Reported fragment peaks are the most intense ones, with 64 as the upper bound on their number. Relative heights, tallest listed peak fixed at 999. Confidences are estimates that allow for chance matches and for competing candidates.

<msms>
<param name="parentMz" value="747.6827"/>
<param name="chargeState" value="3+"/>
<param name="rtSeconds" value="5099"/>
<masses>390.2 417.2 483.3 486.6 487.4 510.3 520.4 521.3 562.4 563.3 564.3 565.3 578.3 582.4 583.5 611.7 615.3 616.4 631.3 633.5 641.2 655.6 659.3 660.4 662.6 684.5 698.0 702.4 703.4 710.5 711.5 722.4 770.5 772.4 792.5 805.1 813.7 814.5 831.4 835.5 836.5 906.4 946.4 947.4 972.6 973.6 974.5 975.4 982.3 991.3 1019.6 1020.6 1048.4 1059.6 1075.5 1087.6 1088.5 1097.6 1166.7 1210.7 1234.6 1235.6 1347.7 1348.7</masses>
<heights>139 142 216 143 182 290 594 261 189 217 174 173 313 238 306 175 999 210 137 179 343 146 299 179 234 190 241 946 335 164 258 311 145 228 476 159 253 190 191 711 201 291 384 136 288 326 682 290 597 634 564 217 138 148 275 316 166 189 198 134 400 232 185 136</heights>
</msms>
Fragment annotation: 615.3: y5 | 702.4: y6 | 991.3: y17^2 | 1019.6: b9 | 792.5: b7 | 946.4: y8 | 703.4: y6 13C | 578.3: b5 | 906.4: b8 | 510.3: b9^2 | 1075.5: y9 | 1020.6: b9 13C | 616.4: y5 13C | 1166.7: b10 | 831.4: y7 | 611.7: y10^2 | 805.1: b14-H2O^2 | 770.5: b13^2 | 390.2: y3 | 947.4: y8 13C
Suggested sequence: LM[Oxidation]PGYTINLFEDESPQDQK - very strong
PTMs: oxidation on M2; Formula: C98H149N23O35S; Monoisotopic mass: 2240.0307 Da; Share of listed intensity explained: 38%; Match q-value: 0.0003; Taxon: Mesomycoplasma hyopneumoniae

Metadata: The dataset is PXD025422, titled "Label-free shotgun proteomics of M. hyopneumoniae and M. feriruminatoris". Organisms in this study: Mesomycoplasma hyopneumoniae 232 and Mycoplasma feriruminatoris. Sample conditions: strain: 232; material: cells; medium: Hayflick medium without glucose with 0.5% sodium pyruvate; time: 48 h growth. The digesting enzyme was trypsin. Acquisition details: instrument LTQ Orbitrap Velos, fragmentation CID. Fragment masses are of low resolution, good to about 0.5 m/z.